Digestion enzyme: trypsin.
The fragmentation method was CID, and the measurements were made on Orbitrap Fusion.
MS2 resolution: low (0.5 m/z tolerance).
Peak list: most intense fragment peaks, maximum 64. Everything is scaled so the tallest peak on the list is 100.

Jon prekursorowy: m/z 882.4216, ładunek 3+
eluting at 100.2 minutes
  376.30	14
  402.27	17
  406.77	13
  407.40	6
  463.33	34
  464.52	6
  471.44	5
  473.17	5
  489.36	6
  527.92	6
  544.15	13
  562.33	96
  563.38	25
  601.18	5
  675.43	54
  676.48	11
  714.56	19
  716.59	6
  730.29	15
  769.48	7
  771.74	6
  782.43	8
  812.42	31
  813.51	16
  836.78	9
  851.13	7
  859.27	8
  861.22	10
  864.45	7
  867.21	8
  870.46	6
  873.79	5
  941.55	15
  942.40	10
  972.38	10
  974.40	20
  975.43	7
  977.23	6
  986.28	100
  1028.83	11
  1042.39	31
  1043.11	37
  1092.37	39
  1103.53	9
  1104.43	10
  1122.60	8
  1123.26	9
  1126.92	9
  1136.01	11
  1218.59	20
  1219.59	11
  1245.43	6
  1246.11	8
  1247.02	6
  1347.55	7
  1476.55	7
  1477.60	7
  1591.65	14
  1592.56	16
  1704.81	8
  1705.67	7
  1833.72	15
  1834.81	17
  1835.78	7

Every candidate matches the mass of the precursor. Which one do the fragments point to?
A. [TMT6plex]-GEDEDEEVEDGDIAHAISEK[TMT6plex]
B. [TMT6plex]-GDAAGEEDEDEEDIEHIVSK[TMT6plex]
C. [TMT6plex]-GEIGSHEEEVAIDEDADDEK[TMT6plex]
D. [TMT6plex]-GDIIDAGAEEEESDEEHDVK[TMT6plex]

Select B ([TMT6plex]-GDAAGEEDEDEEDIEHIVSK[TMT6plex]). How many b and y ions match? 1 for A, 30 for B, 3 for C and 5 for D.

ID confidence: near certain, 99%
Annotated peaks: 986.28 (b16^2); 562.33 (y3); 675.43 (y4); 1092.37 (b18^2); 463.33 (y2); 1042.39 (b17^2); 812.42 (y5); 563.38 (y3 iso1); 1218.59 (b10); 974.40 (b8); 714.56 (y10^2); 1834.81 (b15 iso1); 402.27 (b2); 1592.56 (b13 iso1); 813.51 (y5 iso1); 730.29 (b6); 941.55 (y6); 1833.72 (b15); 376.30 (y1); 1591.65 (b13); 544.15 (b4); 406.77 (y5^2); 676.48 (y4 iso1); 1219.59 (b10 iso1); 942.40 (y6 iso1); 836.78 (y12^2); 1103.53 (b9); 1126.92 (b19-H2O^2 or b19-NH3^2); 859.27 (b7); 1704.81 (b14); 1122.60 (y18^2); 1347.55 (b11); 975.43 (b8 iso1); 1476.55 (b12); 1477.60 (b12 iso1); 1705.67 (b14 iso1); 464.52 (y2 iso1); 527.92 (y7^2); 771.74 (y11^2); 471.44 (y6^2); 473.17 (b3)